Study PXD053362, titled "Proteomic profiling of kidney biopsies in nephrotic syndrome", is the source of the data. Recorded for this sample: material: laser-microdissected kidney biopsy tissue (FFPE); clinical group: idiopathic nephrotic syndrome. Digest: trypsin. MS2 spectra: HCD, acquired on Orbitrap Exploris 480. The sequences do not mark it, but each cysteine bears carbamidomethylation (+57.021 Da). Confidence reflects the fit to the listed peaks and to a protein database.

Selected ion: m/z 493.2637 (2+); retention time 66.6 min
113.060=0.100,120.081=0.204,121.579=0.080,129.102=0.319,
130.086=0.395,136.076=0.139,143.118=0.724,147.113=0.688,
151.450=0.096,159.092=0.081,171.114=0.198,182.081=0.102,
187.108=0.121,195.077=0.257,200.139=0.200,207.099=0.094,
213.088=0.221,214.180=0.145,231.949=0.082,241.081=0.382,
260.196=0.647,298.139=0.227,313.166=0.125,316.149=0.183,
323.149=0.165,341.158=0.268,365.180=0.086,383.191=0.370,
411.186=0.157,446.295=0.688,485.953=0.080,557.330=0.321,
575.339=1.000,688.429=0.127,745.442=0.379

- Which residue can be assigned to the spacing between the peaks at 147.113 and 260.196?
  The spacing of 113.083 matches leucine or isoleucine (L/I), whose residue mass is 113.084.

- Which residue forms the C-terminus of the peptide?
  The residue is lysine (K).

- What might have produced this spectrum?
  1. (-17.03)-QEGLESVLK (confidence 99%)

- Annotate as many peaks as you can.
  575.34 y5; 143.12 int GL-CO; 147.11 y1; 446.30 y4; 260.20 y2; 130.09 y1-NH3; 241.08 b2; 745.44 y7; 383.19 a4; 557.33 y5-H2O; 129.10 y1-H2O; 298.14 int ESV-H2O; 213.09 a2; 171.11 int GL; 316.15 int ESV; 411.19 b4; 688.43 y6; 187.11 int SV

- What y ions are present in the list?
  y1, y2, y4, y5, y6 and y7.